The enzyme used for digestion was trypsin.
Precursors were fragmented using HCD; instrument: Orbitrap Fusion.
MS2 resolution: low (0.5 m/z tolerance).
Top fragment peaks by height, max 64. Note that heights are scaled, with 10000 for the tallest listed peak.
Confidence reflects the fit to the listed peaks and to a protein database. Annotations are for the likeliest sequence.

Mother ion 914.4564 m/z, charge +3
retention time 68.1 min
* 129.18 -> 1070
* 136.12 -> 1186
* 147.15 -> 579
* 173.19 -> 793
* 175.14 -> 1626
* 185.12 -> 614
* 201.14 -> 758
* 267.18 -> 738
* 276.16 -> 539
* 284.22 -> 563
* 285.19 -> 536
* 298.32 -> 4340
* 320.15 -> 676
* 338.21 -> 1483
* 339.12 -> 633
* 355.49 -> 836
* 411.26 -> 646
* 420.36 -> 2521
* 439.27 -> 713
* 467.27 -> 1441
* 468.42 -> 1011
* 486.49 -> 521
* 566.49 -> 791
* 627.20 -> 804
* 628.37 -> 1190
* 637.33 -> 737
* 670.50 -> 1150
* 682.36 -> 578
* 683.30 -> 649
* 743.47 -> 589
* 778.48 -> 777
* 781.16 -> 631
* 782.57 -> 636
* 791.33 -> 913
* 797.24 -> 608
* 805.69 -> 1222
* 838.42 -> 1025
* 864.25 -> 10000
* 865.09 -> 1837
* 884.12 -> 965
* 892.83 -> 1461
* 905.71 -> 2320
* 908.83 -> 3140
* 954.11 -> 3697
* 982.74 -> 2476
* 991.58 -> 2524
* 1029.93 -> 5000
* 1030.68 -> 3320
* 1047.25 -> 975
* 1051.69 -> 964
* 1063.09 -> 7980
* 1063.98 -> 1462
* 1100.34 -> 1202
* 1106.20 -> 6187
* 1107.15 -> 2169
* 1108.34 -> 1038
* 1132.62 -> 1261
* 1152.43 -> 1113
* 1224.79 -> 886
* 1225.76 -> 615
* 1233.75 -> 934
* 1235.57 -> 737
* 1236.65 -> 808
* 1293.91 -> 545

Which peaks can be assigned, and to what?
y1 +R 175.14, y2 +T 276.16, y4 2+ +YR 298.32, y6 2+ +ED 420.36, y11 2+ 683.30, y13 2+ +PF 805.69, y14 3+ +S 566.49, y15 2+ +L 905.71, y16 2+ +P 954.11, y17 2+ +G 982.74, y18 2+ +E 1047.25, b6 778.48, b10 1132.62, b15 2+ 838.42, y10-NH3 1235.57, b21-H2O 2+ or y21-NH3 2+ 1224.79, precursor-H2O 3+ 908.83, immonium Y 136.12

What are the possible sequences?
YISREEGPLSPFLGQLDEDYRTR
ID confidence: 0.99
Not ruled out: nothing close

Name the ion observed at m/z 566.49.
It is y14 3+ at m/z 566.49: the last 14 residues (SPFLGQLDEDYRTR), charge 3+.

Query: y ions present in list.
y1, y2, y4, y6, y11, y13, y14, y15, y16, y17 and y18.

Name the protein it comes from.
Zinc finger protein 318 (Znf318, Q99PP2), residues 237 to 259.